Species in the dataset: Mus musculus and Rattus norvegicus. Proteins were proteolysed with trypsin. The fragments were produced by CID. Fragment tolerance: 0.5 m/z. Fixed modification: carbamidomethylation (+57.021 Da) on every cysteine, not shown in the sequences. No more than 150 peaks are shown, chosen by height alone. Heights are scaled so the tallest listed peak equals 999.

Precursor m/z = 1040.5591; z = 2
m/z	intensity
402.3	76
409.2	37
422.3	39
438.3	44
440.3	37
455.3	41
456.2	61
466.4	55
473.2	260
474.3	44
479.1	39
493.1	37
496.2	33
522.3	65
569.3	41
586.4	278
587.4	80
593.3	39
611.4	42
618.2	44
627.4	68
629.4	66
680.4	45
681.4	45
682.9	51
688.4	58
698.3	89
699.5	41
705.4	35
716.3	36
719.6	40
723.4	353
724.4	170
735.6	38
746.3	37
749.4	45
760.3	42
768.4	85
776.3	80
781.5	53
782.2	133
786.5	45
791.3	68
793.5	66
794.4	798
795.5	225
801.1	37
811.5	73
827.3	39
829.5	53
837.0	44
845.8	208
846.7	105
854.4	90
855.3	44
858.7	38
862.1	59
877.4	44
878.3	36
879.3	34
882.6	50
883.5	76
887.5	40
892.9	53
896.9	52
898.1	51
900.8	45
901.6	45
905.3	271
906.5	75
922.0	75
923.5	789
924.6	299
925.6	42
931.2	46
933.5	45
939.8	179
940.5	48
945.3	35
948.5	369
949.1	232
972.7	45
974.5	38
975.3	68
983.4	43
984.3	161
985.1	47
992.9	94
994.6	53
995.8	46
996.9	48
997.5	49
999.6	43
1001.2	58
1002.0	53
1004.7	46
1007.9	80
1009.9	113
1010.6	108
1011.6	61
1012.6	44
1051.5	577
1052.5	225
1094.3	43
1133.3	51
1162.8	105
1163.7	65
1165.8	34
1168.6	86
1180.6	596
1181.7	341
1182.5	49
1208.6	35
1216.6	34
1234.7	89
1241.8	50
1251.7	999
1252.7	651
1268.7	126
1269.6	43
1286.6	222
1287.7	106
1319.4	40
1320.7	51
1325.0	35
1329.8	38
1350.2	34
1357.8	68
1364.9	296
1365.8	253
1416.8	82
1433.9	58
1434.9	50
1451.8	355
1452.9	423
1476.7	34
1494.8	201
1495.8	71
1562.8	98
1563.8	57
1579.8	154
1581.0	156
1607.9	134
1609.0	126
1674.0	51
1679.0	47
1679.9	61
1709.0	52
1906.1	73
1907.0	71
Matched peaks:
y_3	402.3
y_4	473.2
y_5	586.4
y_6	723.4
y_7	794.4
y_8	923.5
y_9	1051.5
y_10	1180.6
y_11	1251.7
y_12	1364.9
y_13	1451.8
y_14	1579.8
y_15²⁺	854.4
y_17²⁺	948.5
y_18²⁺	984.3
b_6	629.4
b_7	716.3
b_8	829.5
b_12	1286.6
b_14	1494.8
b_15	1607.9
b_16	1679.0
b_18	1906.1
y_4-H2O	455.3
y_4-NH3	456.2
y_6-H2O	705.4
y_11-NH3	1234.7
y_14-NH3	1562.8
b_6-H2O	611.4
b_7-H2O	698.3
b_8-H2O	811.5
b_9-NH3	883.5
b_12-H2O	1268.7
b_14-H2O	1476.7
a_7	688.4
y_4 isotope	474.3
y_5 isotope	587.4
b_7-H2O isotope	699.5
y_6 isotope	724.4
y_7 isotope	795.5
y_8 isotope	924.6
y_9 isotope	1052.5
y_10 isotope	1181.7
y_11 isotope	1252.7
b_12 isotope	1287.7
y_12 isotope	1365.8
b_14 isotope	1495.8
y_14-NH3 isotope	1563.8
y_14 isotope	1581.0
b_15 isotope	1609.0
b_16 isotope	1679.9
b_18 isotope	1907.0
Proposed sequence: LASTQQSLAEKEAHLANLR - 0.99
Modifications: none
Chemical formula: C88H150N28O30
Error: -1.7 ppm
Bonds covered: 16 of 18
Residues the ladder does not order: S3-T4, N17-L18